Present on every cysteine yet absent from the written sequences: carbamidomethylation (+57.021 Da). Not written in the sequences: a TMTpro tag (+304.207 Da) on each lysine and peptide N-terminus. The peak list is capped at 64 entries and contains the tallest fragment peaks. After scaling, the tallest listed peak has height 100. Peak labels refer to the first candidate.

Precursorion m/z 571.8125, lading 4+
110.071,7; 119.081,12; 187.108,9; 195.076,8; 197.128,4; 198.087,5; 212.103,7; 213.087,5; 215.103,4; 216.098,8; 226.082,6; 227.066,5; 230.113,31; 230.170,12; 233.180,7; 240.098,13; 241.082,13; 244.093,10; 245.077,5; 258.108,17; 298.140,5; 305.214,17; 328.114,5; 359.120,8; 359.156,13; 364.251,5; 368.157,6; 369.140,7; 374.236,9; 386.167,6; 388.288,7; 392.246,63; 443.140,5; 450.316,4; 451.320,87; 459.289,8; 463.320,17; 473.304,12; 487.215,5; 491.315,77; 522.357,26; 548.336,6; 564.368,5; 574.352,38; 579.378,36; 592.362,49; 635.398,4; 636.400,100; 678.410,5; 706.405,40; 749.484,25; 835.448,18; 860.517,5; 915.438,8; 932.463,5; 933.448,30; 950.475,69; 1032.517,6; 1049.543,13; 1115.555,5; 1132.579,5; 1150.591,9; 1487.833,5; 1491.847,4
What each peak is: 451.320 [y1 +K], 522.357 [y2 +A], 579.378 [y3 +G], 636.400 [y4 +G], 749.484 [y5 +L], 392.246 [b1 +S], 491.315 [b2 +V], 592.362 [b3 +T], 706.405 [b4 +N], 835.448 [b5 +E], 950.475 [b6 +D], 1049.543 [b7 +V], 1150.591 [b8 +T], 860.517 [y6-17], 473.304 [b2-18], 574.352 [b3-18], 932.463 [b6-18], 933.448 [b6-17], 1032.517 [b7-17], 1132.579 [b8-18], 364.251 [a1], 463.320 [a2], 564.368 [a3], 678.410 [a4], 187.108 [internal DV-28], 198.087 [internal TN-18], 212.103 [internal TQ-18], 215.103 [internal DV], 216.098 [internal TN], 226.082 [internal NE-18], 227.066 [internal ED-18], 230.113 [internal TQ], 240.098 [internal QE-18], 244.093 [internal NE], 245.077 [internal ED], 258.108 [internal QE], 359.120 [internal NED], 359.156 [internal TQE], 368.157 [internal QEQ-18], 386.167 [internal QEQ], 487.215 [internal TQEQ], 305.214 [whole tag]
Proposed peptide: SVTNEDVTQEQLGGAK
Posterior probability: 0.99
Chemical formula: C84[13C]14H164N22[15N]4O35
Matched intensity: 86%
Bond coverage: 13 of 15
Protein match: Propionyl-CoA carboxylase beta chain, mitochondrial (Pccb, P07633)
Location: 235-250
Protein's organism: Rattus norvegicus
Observed mass: 2283.221 Da
Order taken from the database: Q9-Q11

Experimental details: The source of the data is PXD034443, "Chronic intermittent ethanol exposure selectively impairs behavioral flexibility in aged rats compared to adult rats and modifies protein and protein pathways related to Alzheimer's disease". Organism: Rattus norvegicus. Sample conditions: material: hippocampus; time: aged (70 weeks old at start); tmt mix: ethanol gavage and water gavage rats; fraction: 16. Enzyme used for proteolysis: trypsin. Instrument for these spectra: Q Exactive HF.